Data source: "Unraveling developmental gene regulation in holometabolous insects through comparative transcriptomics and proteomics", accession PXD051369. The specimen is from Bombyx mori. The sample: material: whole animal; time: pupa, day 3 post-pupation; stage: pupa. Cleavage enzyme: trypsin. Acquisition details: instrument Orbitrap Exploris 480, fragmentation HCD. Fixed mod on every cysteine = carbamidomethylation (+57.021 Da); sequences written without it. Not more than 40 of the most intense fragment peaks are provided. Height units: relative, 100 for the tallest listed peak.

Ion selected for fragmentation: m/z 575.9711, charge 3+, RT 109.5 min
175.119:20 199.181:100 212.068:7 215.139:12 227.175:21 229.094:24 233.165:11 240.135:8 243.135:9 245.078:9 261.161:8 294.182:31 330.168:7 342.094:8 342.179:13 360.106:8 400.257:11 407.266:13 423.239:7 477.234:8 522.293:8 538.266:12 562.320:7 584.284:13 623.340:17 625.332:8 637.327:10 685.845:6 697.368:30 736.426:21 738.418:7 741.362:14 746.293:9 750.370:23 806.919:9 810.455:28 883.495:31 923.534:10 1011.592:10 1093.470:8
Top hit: LIEDDEKFLTDLFK [0.99]
Mods: none | Formula: C80H124N16O26 | Monoisotopic mass: 1724.8873 Da | Precursor error: +2.4 ppm | Share of listed intensity explained: 61% | Precursor neutral mass: 1724.891 Da | Order not shown by the fragments: D4-E6, F13-K14
Peak identities:
199.181,a2
215.139,internal LT
227.175,b2
233.165,internal FL-CO
243.135,internal IE
245.078,internal ED
261.161,internal FL
294.182,y2
330.168,internal LTD
342.094,internal EDD-H2O
360.106,internal EDD
407.266,y3
477.234,internal FLTD
522.293,y4
623.340,y5
685.845,y11^2
736.426,y6
741.362,y12-H2O^2
750.370,y12^2
883.495,y7
1011.592,y8